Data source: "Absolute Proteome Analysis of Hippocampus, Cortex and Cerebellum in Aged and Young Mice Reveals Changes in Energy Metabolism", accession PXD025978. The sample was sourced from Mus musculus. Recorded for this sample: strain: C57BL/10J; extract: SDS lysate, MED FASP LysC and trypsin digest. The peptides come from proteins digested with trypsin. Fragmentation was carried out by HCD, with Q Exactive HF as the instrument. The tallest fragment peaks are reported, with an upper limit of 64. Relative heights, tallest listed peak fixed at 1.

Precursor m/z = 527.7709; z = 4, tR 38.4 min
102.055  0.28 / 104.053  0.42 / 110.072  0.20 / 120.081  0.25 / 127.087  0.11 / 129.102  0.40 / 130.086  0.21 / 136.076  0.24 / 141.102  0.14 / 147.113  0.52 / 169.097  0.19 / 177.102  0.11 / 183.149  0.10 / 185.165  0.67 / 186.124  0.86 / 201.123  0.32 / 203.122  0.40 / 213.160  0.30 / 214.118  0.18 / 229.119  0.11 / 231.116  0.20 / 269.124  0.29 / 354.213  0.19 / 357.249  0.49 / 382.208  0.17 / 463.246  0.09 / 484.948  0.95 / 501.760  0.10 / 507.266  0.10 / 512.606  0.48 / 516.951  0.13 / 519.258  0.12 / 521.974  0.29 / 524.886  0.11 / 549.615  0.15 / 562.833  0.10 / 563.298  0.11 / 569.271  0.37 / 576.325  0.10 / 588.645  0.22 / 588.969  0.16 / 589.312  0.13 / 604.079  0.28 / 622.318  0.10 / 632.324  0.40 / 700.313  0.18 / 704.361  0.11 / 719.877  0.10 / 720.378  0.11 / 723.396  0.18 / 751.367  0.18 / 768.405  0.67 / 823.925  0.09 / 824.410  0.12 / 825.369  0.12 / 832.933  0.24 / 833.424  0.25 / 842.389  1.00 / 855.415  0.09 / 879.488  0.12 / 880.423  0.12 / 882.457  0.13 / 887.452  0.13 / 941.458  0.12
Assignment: NVMVEPHRHEGVFICRGK
Chance of being right: 0.99
Chemical formula: C91H146N30O24S2
Calculated mass: 2107.0568 Da
Mass error: -1.1 ppm
Matched intensity: 40%
Bonds covered: 10 of 17
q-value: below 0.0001
Protein: rRNA 2'-O-methyltransferase fibrillarin (Fbl, P35550)
Protein positions: 91-108
Precursor neutral mass: 2107.054 Da
Stretches of unproven order: N1-V2, H7-E10, G11-V12, C15-G17
Fragment ions: y1 (147.113) | y4 (463.246) | y5 (576.325) | y6 (723.396) | y8 (879.488) | y12++ (719.877) | y13++ (768.405) | y13+++ (512.606) | y14++ (832.933) | y15++ (882.457) | y15+++ (588.645) | y16+++ (632.324) | b2 (214.118) | y1-H2O (129.102) | y1-NH3 (130.086) | y14-H2O++ (823.925) | y14-NH3++ (824.410) | a2 (186.124) | imm. E (102.055) | imm. M (104.053) | imm. H (110.072) | imm. F (120.081) | y12++ iso1 (720.378)
Likely co-fragmented peptide: RPAEDMEEEQAFK, charge 3, m/z 527.24; its peaks: b5 (569.271) | y5 (622.318) | b6 (700.313) | y6 (751.367)